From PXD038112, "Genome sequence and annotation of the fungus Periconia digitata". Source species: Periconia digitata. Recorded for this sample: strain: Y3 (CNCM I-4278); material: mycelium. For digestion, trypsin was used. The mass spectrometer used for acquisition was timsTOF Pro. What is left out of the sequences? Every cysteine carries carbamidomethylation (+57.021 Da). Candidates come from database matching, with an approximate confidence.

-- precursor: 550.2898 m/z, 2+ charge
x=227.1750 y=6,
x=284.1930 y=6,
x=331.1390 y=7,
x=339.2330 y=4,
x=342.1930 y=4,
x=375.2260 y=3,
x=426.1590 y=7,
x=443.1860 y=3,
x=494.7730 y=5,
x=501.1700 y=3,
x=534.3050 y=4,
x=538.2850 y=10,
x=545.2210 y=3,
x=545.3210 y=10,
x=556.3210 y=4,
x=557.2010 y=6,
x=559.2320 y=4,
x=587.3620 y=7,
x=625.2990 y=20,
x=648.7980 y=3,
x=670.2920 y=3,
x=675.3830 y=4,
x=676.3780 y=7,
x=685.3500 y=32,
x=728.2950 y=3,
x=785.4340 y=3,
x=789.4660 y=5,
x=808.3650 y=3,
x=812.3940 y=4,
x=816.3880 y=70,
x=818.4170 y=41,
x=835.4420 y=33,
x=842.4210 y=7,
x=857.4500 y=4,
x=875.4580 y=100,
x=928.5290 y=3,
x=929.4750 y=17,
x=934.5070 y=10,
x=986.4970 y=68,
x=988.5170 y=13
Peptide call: LGIMFYDIK (confident, 99%)
Mods: none; Backbone bonds with an ion: 6 of 8; Protein match: Amine oxidase (PDIGIT_LOCUS4924, A0A9W4U956); Protein positions: 363-371; Protein's organism: Periconia digitata; Peptide ends: one end was not made by the enzyme; Order not shown by the fragments: D7-K9
Labelled peaks:
284.1930,b3
375.2260,y3
538.2850,y4
557.2010,int MFYD
685.3500,y5
816.3880,y6
929.4750,y7
986.4970,y8